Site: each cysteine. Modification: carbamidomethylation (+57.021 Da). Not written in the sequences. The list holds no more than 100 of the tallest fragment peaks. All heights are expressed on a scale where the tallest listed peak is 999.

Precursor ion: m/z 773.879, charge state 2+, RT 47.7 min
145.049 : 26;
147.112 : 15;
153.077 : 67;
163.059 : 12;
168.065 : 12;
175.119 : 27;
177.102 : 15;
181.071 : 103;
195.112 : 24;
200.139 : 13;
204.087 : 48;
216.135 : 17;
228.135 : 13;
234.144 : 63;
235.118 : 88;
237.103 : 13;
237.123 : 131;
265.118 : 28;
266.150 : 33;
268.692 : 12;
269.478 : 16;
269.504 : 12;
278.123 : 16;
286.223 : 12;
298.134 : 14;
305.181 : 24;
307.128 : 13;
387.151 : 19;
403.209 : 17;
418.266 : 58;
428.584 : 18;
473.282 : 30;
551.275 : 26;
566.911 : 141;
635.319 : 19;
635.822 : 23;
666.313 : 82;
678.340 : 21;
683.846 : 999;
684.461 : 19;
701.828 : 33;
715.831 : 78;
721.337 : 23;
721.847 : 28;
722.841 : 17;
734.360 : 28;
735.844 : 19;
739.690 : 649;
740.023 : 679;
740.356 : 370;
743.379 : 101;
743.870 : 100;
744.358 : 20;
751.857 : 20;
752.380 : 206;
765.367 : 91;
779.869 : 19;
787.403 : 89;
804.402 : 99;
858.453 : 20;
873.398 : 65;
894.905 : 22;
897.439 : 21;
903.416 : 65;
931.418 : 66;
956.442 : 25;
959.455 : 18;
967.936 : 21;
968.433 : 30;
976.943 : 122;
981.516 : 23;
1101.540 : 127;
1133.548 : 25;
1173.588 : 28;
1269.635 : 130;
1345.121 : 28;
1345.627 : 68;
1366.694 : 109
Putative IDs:
- (carb)-HPPAPAEPSSDLASK (99%)
Mods: carbamylation on the N-terminus
Elemental formula: C66H103N19O24
Theoretical neutral mass: 1545.7423 Da
Share of listed intensity explained: 34%
From protein: Ribosome-binding protein 1 (RRBP1, Q9P2E9)
Observed mass: 1545.743 Da
Stretches of unproven order: P3-A4, P5-E7, P8-D11
Explained peaks: 683.846 y14^2, 1269.635 y13, 1101.540 y11, 1366.694 y14, 181.071 b1, 804.402 y8, 765.367 precursor-NH3^2, 153.077 a1, 234.144 y2, 418.266 y4, 266.150 internal PPA, 551.275 y11^2, 305.181 y3, 635.822 y13^2 iso1, 635.319 y13^2, 387.151 internal PSSD, 216.135 y2-H2O, 278.123 b2, 147.112 y1

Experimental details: The analysed material came from Homo sapiens. Conditions of this sample: strain: NB4; material: cells; medium: RPMI-1640; method: label-free nanoLC-MS/MS, Q Exactive, Top10 HCD. The peptides come from proteins digested with trypsin. Fragmentation was done with HCD.